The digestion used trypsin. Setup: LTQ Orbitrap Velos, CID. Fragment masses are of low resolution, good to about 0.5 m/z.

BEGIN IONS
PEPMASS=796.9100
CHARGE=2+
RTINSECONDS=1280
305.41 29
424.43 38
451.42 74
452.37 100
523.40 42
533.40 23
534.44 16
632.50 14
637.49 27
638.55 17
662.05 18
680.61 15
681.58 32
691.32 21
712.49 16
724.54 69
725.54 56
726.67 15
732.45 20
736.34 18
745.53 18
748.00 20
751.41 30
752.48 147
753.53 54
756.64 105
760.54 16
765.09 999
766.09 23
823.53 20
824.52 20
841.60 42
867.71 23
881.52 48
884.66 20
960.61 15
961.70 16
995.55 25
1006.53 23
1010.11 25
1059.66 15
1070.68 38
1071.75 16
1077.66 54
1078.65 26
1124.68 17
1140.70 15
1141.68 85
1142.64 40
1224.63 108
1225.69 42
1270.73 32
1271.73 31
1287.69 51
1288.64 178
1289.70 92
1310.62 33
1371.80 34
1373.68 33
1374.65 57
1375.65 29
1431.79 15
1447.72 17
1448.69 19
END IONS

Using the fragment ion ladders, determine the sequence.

Precursor m/z = 796.9100, charge = 2+, neutral mass = 1591.805 Da.

y series | from C-terminus | start H2O + H+ (19.018):
y1 451.42: +432.40 = K(+304.21)
y3 712.49: +261.07 = tentatively C(+57.02) + T, or F + N, or M(+15.99) + N, order unknown
y4 841.60: +129.11 = E
y6 1070.68: +229.08 = tentatively D + N, or Q + T, order unknown
y7 1141.68: +71.00 = A
Going from the last y ion to the whole peptide (MH+): 451.13 = F with the terminal +304.21

b series (read from the N-terminus; start 1.007, a proton):
b1 452.37: +451.36 = F with the terminal +304.21
b2 523.40: +71.03 = A
b3 637.49: +114.09 = N
b4 752.48: +114.99 = D
b5 881.52: +129.04 = E
b6 995.55: +114.03 = N
b7 1142.64: +147.09 = maybe F, or M(+15.99)
The last b ion falls 432.16 short of MH+ minus water, which corresponds to K(+304.21)

Combined: (+304.21)-FANDEN<147.09>K(+304.21). These steps give only the mass of each gap.

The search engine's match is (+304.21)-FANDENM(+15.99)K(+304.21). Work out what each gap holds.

Gap 147.09 -> M(+15.99) (147.035)
Its calculated mass is 1591.813 Da, and the precursor gives 1591.805.

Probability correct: 99%
Peak labels:
424.43,a(1)
451.42,y(1)
452.37,b(1)
523.40,b(2)
637.49,b(3)
712.49,y(3)
724.54,a(4)
752.48,b(4)
753.53,b(4) isotope
823.53,y(4)-18
841.60,y(4)
881.52,b(5)
995.55,b(6)
1070.68,y(6)
1071.75,y(6) isotope
1141.68,y(7)
1142.64,b(7)